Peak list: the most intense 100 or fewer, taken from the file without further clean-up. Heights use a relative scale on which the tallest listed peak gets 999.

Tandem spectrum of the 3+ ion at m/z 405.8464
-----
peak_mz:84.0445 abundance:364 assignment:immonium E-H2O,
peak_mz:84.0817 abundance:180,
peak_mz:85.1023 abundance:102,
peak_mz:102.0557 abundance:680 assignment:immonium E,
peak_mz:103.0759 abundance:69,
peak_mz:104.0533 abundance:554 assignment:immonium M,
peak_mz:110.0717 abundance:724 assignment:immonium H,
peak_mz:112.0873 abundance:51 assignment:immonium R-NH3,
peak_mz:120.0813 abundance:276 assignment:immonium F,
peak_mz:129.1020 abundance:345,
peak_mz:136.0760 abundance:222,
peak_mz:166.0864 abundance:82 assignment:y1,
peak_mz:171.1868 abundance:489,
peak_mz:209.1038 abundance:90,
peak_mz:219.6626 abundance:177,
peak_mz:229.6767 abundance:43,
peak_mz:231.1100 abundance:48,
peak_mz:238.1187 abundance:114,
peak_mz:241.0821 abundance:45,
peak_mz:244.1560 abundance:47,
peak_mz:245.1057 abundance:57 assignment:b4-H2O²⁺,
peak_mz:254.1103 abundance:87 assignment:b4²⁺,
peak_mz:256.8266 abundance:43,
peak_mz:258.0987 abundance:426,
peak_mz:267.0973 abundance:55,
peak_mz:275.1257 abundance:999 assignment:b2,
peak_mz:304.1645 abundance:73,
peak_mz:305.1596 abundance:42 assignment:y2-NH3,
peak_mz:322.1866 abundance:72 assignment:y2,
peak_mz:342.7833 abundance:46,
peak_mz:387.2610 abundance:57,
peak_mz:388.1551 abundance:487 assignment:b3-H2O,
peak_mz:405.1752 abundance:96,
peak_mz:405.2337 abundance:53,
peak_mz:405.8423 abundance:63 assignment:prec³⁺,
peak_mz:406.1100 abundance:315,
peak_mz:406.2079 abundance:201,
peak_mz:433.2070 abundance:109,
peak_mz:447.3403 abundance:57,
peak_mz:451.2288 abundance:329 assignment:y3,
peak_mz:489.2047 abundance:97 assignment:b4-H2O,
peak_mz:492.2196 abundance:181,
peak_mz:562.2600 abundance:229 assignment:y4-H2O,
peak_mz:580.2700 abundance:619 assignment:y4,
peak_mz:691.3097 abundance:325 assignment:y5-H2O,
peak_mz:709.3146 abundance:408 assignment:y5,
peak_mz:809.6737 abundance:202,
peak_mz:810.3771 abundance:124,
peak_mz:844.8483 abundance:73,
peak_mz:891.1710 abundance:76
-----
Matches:
  HHMTEEERF - 99%
Modifications: none
Molecular formula: C51H74N16O17S
Calculated monoisotopic mass: 1214.5139 Da
Matched intensity: 61%
Source protein: Protein ITPRID2 (ITPRID2, P28290)
Protein positions: 991-999
Order not fixed by the main ion series: M3-T4

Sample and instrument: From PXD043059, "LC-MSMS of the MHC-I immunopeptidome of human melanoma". Source species: Homo sapiens. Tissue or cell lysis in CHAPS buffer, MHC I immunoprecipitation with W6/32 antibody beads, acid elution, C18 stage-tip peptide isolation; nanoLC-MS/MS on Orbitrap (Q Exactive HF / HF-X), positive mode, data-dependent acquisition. Experimental condition: extract: MHC class I immunoprecipitated peptides. The peptides were measured without protease digestion.